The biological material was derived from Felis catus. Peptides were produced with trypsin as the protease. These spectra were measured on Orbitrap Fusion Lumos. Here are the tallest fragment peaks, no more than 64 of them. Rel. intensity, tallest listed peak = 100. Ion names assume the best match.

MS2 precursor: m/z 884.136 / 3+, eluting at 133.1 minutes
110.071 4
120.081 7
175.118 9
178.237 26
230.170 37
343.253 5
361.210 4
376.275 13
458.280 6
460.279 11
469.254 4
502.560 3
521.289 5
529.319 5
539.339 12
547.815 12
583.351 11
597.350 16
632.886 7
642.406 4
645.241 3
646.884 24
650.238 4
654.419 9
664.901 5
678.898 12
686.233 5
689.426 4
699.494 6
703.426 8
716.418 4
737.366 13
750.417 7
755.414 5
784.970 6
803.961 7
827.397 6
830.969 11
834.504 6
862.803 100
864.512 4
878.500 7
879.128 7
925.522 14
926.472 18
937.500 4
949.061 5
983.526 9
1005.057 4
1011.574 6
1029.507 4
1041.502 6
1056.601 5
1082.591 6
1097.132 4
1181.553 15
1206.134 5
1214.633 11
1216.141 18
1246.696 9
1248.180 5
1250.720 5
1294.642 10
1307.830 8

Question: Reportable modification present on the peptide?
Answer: Yes. Modification list: a TMT 6/10/11-plex tag on the N-terminus, a TMT 6/10/11-plex tag on K6 and oxidation on M11.

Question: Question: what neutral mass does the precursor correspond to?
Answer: 2649.386 Da, found by subtracting 1.00728 from the m/z and multiplying the difference by 3.

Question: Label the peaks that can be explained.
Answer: y1 +R (175.118) | y3 +FF (469.254) | y7 (827.397) | y8 +V (926.472) | y9 +D (1041.502) | b3 +(+229.16)-AGY (521.289) | b5 +TD (737.366) | b6(2+) +K(+229.16) (547.815) | b7(2+) +V (597.350) | b8(2+) +V (646.884) | b9(2+) +I (703.426) | y11-64 (1181.553) | y12-64 (1294.642) | prec-64(3+) (862.803) | F immonium (120.081) | tag ion (230.170)

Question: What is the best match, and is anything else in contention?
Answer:
1. (+229.16)-AGYTDK(+229.16)VVIGM(+15.99)DVAASEFFR - 0.99

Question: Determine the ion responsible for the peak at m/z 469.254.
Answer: Ion: y3. m/z: 469.254. Corresponds to the last 3 residues (FFR), charge 1+.

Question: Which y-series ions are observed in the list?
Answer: y1, y3, y7, y8 and y9.

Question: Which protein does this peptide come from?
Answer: phosphopyruvate hydratase (ENO1, A0ABI8AHC4), residues 234 to 253.